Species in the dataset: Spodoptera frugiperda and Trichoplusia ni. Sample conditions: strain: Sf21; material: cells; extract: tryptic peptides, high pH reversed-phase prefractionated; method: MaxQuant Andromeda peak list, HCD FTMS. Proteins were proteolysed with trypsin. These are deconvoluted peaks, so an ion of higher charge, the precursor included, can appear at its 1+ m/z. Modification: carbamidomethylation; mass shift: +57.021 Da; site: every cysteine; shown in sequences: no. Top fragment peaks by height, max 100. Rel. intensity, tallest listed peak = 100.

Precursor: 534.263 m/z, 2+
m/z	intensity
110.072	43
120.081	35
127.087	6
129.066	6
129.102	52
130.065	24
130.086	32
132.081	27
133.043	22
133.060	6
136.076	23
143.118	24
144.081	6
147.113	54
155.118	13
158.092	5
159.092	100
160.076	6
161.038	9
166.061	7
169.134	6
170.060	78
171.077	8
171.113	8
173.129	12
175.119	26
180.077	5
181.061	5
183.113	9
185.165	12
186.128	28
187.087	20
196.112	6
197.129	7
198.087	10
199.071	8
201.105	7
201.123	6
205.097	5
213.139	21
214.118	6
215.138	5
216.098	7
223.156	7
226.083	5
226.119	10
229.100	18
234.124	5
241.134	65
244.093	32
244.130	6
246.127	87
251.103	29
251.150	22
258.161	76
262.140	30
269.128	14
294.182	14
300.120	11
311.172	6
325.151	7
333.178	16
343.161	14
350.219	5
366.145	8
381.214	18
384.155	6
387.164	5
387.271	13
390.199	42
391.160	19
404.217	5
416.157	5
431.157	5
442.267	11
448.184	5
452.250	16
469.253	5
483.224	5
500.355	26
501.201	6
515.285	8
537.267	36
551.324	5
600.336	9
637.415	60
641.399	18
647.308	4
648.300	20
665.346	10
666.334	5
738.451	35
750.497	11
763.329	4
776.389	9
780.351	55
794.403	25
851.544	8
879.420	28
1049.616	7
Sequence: CLENVASFK
Assignment confidence: confident, 99%
Molecular formula: C46H74N12O15S
Monoisotopic mass: 1066.5117 Da
Matched intensity: 20%
Annotation:
| m/z | ion |
|---|---|
| 120.081 | Imm-F |
| 129.102 | y1-H2O |
| 130.086 | y1-NH3 |
| 133.043 | a1 |
| 147.113 | y1 |
| 246.127 | a2 |
| 294.182 | y2 |
| 381.214 | y3 |
| 452.250 | y4 |
| 551.324 | y5 |
| 776.389 | y7-H2O |
| 794.403 | y7 |